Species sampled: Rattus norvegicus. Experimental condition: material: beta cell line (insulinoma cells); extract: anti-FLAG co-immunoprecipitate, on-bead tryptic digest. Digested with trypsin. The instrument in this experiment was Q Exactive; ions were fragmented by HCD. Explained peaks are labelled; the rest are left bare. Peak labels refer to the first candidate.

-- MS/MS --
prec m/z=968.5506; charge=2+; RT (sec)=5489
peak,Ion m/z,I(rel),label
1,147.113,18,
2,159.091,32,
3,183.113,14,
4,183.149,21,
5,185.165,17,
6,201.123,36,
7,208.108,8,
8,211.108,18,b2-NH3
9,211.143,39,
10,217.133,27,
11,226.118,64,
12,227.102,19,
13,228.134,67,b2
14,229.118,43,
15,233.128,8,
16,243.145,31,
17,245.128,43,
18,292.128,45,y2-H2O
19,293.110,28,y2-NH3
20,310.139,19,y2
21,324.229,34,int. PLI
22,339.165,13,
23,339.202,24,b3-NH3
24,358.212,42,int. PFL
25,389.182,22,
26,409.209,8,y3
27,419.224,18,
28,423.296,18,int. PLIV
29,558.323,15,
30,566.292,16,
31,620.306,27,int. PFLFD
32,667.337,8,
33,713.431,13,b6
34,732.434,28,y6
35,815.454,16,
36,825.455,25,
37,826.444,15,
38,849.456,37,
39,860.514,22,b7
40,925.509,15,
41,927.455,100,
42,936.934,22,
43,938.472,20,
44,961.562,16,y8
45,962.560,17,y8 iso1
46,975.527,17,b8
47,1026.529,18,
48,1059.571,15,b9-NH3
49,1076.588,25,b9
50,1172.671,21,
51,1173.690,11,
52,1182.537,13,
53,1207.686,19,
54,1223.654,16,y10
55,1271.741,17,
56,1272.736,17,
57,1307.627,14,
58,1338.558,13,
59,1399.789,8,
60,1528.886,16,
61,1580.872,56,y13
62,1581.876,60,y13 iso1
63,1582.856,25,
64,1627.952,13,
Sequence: LNKPFLFDTKPLIVQY
Conf.: confident, 99%
Molecular formula: C95H146N20O23 | Share of listed intensity explained: 39% | Backbone bonds with an ion: 9 of 15 | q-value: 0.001 | Measured neutral mass: 1935.087 Da | Stretches of unproven order: L1-N2, P4-L6, P11-I13, Q15-Y16